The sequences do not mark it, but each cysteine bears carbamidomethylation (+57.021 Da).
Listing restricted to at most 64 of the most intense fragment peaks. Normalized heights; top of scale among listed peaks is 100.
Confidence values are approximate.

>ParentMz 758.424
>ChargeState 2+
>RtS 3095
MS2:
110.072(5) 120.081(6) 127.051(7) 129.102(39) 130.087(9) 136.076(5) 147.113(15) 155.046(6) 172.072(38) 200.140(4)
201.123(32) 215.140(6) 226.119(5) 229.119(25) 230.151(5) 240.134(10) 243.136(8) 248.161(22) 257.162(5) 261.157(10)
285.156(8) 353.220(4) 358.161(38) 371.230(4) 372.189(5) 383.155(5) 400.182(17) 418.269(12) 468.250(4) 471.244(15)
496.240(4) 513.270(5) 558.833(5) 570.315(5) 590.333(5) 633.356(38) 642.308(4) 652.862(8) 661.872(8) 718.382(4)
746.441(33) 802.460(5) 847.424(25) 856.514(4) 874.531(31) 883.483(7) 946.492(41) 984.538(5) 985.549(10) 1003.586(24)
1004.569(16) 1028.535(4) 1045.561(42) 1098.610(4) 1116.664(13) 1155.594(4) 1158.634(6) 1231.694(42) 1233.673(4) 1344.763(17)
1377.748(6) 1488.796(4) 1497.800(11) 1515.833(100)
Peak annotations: {"y1": 147.113, "y2": 248.161, "y4": 418.269, "y6": 633.356, "y7": 746.441, "y8": 874.531, "y9": 1003.586, "y10": 1116.664, "y10 2+": 558.833, "y11": 1231.694, "y12": 1344.763, "b2": 172.072, "b3": 285.156, "b4": 400.182, "b5": 513.270, "b6": 642.308, "b8": 883.483, "b11": 1155.594, "y1-H2O": 129.102, "y1-NH3": 130.087, "y2-H2O": 230.151, "y8-H2O": 856.514, "y9-H2O": 985.549, "b2-NH3": 155.046, "b4-NH3": 383.155, "b5-NH3": 496.240, "a3": 257.162, "a4": 372.189, "precursor": 1515.833, "LS internal": 201.123, "LT internal": 215.140, "LE internal": 243.136, "LEK-H2O internal": 353.220, "LEK internal": 371.230}
Potential peptides:
#1 GNIDLEKLSQGLTK (firm, 99%)
Chemical formula: C65H114N18O23
Bonds covered: 11 of 13
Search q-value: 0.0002
From protein: TATA-binding protein-associated factor (TAF14, A0A1D8PH31)
Position in protein: 192-205
Taxon: Candida albicans
Observed mass: 1514.833 Da
Residues the ladder does not order: G1-N2, S9-Q10
Another precursor seems to contribute: DIEIVVEQTQVSR, charge 2, m/z 758.40; its peaks: b2 229.119, b3 358.161, b4 471.244, b5 570.315, y6 718.382, y7 847.424, y8 946.492, y9 1045.561

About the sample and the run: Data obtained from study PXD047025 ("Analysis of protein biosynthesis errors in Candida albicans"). Taxonomy: Candida albicans. Experimental condition: strain: T0; genotype: wild type; material: cells; medium: YPD; time: exponential phase (OD 1.0-1.5). Digested with trypsin. The instrument was Q Exactive.